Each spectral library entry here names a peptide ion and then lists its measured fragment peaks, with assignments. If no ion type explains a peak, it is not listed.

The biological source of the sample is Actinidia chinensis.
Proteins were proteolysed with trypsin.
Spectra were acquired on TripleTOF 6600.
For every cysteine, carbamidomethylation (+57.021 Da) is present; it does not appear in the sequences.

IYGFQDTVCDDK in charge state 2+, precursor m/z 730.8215
129.1038	2	y1-H2O
136.0757	14	Y immonium
147.1146	3	y1
221.0936	3	internal-YG
249.1592	33	a2
262.1373	5	y2
277.1548	18	b2
334.1787	8	b3
496.2227	3	internal-YGFQ
537.1995	11	y4
564.2339	3	y9^2+
636.2551	5	y5
674.2807	12	y11^2+
721.8180	4	precursor-H2O^2+
737.3156	8	y6
825.3643	3	b7
852.3494	21	y7
924.4285	4	b8
962.3924	3	y8-H2O
963.3668	12	y8-NH3
980.4011	22	y8
1127.4558	12	y9
1167.4692	2	y10-NH3
1184.4917	100	y10
1199.4910	3	b10
1347.5558	9	y11
Confidence: 0.99